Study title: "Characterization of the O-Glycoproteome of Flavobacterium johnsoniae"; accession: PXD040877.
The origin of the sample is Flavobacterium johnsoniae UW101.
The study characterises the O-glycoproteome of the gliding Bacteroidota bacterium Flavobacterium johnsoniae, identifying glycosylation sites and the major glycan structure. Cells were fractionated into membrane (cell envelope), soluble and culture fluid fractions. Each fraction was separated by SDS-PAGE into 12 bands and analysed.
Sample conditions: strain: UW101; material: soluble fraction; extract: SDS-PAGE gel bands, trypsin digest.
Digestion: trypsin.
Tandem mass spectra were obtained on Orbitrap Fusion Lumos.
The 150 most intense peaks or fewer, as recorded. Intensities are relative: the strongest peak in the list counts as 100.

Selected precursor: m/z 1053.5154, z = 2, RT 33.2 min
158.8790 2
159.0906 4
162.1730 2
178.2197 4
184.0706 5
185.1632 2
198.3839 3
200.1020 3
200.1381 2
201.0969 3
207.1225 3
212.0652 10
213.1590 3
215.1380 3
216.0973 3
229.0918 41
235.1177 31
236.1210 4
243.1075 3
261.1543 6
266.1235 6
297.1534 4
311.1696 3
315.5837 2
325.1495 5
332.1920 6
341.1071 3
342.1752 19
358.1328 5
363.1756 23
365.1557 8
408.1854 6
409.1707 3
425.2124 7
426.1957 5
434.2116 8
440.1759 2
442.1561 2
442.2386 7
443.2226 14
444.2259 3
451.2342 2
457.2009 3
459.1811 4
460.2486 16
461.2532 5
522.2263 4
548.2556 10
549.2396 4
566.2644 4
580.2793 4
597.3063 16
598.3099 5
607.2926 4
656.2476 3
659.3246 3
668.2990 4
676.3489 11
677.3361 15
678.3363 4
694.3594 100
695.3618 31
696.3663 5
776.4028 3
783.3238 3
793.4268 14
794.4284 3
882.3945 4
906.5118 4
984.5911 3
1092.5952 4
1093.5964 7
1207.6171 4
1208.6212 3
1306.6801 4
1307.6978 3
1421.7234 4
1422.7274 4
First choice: NNLTNQDVDWLVPHQANK [almost certain]
Formula: C91H140N28O30 | Calculated mass: 2105.0290 Da | Matched intensity: 82% | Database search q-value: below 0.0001 | Protein: Beta-ketoacyl-[acyl-carrier-protein] synthase III (fabH, A5FM89) | Observed mass: 2105.016 Da | Residues whose order the peaks leave open: N5-D7, N17-K18
Annotation: 261.1543 is y2, 332.1920 is y3, 460.2486 is y4, 597.3063 is y5, 694.3594 is y6, 793.4268 is y7, 906.5118 is y8, 1092.5952 is y9, 1207.6171 is y10, 1306.6801 is y11, 229.0918 is b2, 342.1752 is b3, 443.2226 is b4, 442.2386 is y4-H2O, 580.2793 is y5-NH3, 677.3361 is y6-NH3, 776.4028 is y7-NH3, 212.0652 is b2-NH3, 325.1495 is b3-NH3, 425.2124 is b4-H2O, 426.1957 is b4-NH3, 668.2990 is b6-NH3, 783.3238 is b7-NH3, 882.3945 is b8-NH3, 201.0969 is a2, 185.1632 is int LV-CO, 200.1020 is int QA, 207.1225 is int PH-CO, 213.1590 is int LV, 215.1380 is int LT, 216.0973 is int TN, 235.1177 is int PH, 243.1075 is int NQ, 266.1235 is int HQ, 358.1328 is int NQD, 363.1756 is int PHQ, 434.2116 is int PHQA, 457.2009 is int NQDV, 459.1811 is int TNQD, 548.2556 is int PHQAN, 159.0906 is imm. W, 236.1210 is int PH 13C, 444.2259 is b4 13C, 461.2532 is y4 13C, 598.3099 is y5 13C, 678.3363 is y6-NH3 13C, 695.3618 is y6 13C, 696.3663 is y6 13C2, 794.4284 is y7 13C, 1208.6212 is y10 13C